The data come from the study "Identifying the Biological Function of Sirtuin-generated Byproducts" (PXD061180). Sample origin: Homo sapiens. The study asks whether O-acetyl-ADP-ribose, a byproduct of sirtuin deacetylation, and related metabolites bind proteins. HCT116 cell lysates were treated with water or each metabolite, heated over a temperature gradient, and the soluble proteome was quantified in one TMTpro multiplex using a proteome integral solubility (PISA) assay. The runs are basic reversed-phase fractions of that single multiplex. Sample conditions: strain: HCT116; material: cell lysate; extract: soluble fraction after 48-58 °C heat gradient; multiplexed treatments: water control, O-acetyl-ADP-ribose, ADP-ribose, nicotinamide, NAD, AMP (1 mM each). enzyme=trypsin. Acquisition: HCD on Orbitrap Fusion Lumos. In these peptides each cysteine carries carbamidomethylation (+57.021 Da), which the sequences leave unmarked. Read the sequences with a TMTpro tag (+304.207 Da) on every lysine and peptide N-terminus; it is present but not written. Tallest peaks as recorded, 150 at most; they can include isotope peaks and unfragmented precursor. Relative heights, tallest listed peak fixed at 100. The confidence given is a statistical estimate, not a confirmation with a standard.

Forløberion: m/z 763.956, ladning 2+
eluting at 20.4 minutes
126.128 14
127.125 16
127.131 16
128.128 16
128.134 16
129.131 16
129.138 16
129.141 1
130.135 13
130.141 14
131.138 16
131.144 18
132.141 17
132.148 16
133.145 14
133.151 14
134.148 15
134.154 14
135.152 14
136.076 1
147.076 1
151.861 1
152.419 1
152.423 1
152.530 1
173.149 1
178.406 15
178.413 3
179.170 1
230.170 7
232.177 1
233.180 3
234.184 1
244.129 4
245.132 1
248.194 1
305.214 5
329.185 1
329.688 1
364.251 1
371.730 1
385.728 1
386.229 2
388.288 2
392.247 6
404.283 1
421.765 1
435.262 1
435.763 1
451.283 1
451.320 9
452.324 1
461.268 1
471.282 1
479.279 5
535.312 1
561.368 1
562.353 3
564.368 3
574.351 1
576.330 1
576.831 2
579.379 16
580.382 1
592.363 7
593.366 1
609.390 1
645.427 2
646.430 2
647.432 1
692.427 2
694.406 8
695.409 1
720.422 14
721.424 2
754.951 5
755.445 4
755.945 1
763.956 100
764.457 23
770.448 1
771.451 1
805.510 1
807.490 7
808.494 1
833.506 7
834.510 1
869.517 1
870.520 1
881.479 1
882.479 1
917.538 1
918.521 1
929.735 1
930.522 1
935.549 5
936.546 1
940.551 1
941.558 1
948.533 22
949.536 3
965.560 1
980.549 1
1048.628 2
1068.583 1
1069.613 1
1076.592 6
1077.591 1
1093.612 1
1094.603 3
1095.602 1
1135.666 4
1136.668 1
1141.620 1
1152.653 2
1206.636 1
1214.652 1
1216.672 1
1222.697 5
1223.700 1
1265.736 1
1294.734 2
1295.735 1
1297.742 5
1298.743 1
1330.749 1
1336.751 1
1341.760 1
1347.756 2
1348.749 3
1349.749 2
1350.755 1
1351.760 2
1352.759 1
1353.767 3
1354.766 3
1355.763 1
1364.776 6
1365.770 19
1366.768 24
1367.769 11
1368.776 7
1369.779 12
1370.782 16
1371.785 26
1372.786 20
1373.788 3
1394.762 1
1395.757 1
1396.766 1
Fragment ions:
763.956	p^2+
764.457	p^2+ 13C
948.533	b6
131.144	reporter ion
132.141	reporter ion
127.131	reporter ion
127.125	reporter ion
129.138	reporter ion
131.138	reporter ion
129.131	reporter ion
128.134	reporter ion
128.128	reporter ion
132.148	reporter ion
579.379	y2
134.148	reporter ion
126.128	reporter ion
130.141	reporter ion
133.145	reporter ion
133.151	reporter ion
134.154	reporter ion
720.422	b4
135.152	reporter ion
130.135	reporter ion
451.320	y1
694.406	y3
807.490	y4
592.363	b3
833.506	b5
392.247	b1
1076.592	b7
479.279	b2
305.214	intact tag
935.549	y5
754.951	p-18^2+
1135.666	y7
755.445	p-18^2+ 13C
562.353	y2-17
949.536	b6 13C
564.368	a3
1048.628	y6
692.427	a4
721.424	b4 13C
580.382	y2 13C
1077.591	b7 13C
918.521	y5-17
805.510	a5
364.251	a1
561.368	y2-18
1136.668	y7 13C
834.510	b5 13C
574.351	b3-18
329.185	internal-SLQ
452.324	y1 13C
695.409	y3 13C
593.366	b3 13C
808.494	y4 13C
451.283	a2
917.538	y5-18
461.268	b2-18
936.546	y5 13C
755.945	p-18^2+ 13C2
930.522	b6-18
129.141	reporter ion
ID: SSLQLDQK - 0.99
Modified residues: only the fixed ones | Monoisotopic mass: 1525.8961 Da | Explained intensity: 68% | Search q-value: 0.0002 | Organism: Homo sapiens